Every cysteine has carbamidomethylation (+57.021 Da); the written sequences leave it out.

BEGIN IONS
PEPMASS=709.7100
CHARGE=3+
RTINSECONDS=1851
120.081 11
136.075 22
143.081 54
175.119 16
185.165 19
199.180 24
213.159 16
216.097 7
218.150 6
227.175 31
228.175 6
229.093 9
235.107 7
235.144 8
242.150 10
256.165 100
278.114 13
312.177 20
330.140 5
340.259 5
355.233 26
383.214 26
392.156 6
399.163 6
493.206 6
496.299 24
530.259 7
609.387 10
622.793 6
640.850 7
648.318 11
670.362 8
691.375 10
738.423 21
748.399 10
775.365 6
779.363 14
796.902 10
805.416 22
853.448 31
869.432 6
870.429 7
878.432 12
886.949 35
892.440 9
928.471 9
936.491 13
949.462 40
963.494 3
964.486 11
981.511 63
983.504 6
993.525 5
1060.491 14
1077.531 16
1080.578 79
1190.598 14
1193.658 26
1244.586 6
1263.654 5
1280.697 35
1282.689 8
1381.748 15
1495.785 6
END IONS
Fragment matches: 175.119 y1 +R | 312.177 y2 +H | 383.214 y3 +A | 496.299 y4 +L | 609.387 y5 +I | 738.423 y6 +E | 853.448 y7 +D | 981.511 y8 +Q | 1080.578 y9 +V | 1193.658 y10 +I | 1280.697 y11 +S | 640.850 y11^2+ | 1381.748 y12 +T | 691.375 y12^2+ | 1495.785 y13 +N | 748.399 y13^2+ | 805.416 y14^2+ +N | 886.949 y15^2+ +Y | 936.491 y16^2+ +V | 143.081 b1 +[+43.0058]-V | 256.165 b2 +L | 355.233 b3 +V | 963.494 y8-H2O | 964.486 y8-NH3 | 796.902 y14-NH3^2+ | 878.432 y15-NH3^2+ | 185.165 int LV-CO | 199.180 int IL-CO | 213.159 int LV | 216.097 int NT | 227.175 int IL | 229.093 int NN | 278.114 int YN | 330.140 int NNT | 392.156 int YNN | 493.206 int YNNT | 136.075 Y immonium
Interpretation: [+43.0058]-VLVYNNTSIVQDEILAHR, 99%
Modifications: carbamylation on the N-terminus
Mass error: -1.8 ppm
Cleavages seen: 17 of 17
Protein match: DNA-directed RNA polymerases I and III subunit RPAC1 (POLR1C, O15160)
Location: 92-109
Measured neutral mass: 2126.108 Da
Residues the ladder does not order: none

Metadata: Derived from Homo sapiens. The sample: run type: fraction series; strain: HEK293; material: cells; fraction: 08. The peptides result from digestion with trypsin. Fragmentation method: HCD.